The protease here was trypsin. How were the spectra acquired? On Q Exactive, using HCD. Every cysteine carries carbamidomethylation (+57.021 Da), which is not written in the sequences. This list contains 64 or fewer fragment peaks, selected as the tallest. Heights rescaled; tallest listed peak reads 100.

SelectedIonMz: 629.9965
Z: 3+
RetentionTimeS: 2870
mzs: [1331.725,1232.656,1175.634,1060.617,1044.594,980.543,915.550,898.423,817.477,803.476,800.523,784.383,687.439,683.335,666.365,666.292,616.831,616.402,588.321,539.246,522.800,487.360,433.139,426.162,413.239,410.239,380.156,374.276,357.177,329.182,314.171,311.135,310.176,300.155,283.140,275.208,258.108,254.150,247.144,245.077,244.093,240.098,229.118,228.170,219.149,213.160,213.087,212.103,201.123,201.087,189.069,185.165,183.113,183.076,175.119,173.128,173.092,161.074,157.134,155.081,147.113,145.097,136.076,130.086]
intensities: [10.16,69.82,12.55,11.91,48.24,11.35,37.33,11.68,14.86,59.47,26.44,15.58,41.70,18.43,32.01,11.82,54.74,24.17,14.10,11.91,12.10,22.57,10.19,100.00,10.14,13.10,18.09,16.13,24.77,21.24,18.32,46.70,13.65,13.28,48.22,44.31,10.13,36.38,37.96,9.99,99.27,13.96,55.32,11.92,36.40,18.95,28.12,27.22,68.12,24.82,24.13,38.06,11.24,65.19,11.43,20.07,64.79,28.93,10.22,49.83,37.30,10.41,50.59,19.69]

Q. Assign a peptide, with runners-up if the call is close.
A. {"EAGADLVGMEDLAELVKK": "very strong, 99%"}

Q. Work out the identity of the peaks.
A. 130.086: y1-NH3, 147.113: y1, 161.074: internal GM-CO, 173.092: a2, 183.076: b2-H2O, 185.165: internal LV-CO, 189.069: internal GM, 201.087: b2, 201.123: internal DL-CO, 213.160: internal LV, 228.170: internal VK, 229.118: internal DL, 240.098: b3-H2O, 244.093: internal GAD, 245.077: internal ED, 258.108: b3, 275.208: y2, 300.155: internal ADL, 311.135: b4-H2O, 314.171: internal LAE, 357.177: internal GADL, 374.276: y3, 413.239: internal AELV, 426.162: b5-H2O, 433.139: internal GMED, 487.360: y4, 522.800: y9^2, 539.246: b6-H2O, 588.321: y10^2, 616.402: y5, 616.831: y11^2, 666.365: y12^2, 687.439: y6, 800.523: y7, 915.550: y8, 1044.594: y9, 1175.634: y10, 1232.656: y11, 1331.725: y12

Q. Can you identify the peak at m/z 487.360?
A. The signal at m/z 487.360 is annotated y4: the last 4 residues (LVKK), charge 1+.

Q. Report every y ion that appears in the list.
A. y1, y2, y3, y4, y5, y6, y7, y8, y9, y10, y11 and y12.